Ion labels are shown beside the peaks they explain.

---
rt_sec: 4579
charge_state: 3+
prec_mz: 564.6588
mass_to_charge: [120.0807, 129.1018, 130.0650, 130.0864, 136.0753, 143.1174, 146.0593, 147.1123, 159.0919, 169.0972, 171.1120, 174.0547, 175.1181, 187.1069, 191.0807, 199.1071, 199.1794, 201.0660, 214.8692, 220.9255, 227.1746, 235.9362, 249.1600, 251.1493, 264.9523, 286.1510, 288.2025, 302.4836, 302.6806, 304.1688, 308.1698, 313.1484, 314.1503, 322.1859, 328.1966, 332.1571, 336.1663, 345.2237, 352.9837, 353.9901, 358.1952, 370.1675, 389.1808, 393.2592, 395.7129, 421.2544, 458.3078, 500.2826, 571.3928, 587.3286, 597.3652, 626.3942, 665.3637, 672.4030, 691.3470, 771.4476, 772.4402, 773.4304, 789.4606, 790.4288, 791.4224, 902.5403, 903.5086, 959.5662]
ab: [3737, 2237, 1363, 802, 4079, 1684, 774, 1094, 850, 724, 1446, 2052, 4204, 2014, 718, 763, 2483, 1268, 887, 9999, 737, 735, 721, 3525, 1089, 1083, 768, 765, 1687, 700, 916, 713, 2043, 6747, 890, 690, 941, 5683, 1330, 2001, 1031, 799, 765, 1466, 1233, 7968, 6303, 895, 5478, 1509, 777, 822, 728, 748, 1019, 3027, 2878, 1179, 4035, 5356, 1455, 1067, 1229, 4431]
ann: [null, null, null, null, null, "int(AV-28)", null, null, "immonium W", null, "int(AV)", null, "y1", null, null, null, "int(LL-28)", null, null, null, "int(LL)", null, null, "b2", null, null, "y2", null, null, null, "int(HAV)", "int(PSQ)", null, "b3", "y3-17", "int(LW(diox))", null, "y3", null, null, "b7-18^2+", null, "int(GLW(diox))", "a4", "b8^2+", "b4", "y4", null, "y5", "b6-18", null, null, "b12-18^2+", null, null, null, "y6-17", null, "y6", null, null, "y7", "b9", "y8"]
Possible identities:
- LHAVPSQGLW(diox)LLGLR: good, 90%
Modified residues: dioxidation on W10
Explained intensity: 54%
Bonds covered: 11 of 14
Measured neutral mass: 1690.955 Da

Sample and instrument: Source organism: Rattus norvegicus. Sample conditions: material: cardiac mitochondria; treatment: ex vivo ischemia-reperfusion; medium: hyperglycemic Krebs-Henseleit buffer. Digestion protease: trypsin. Analysis was carried out on Q Exactive HF.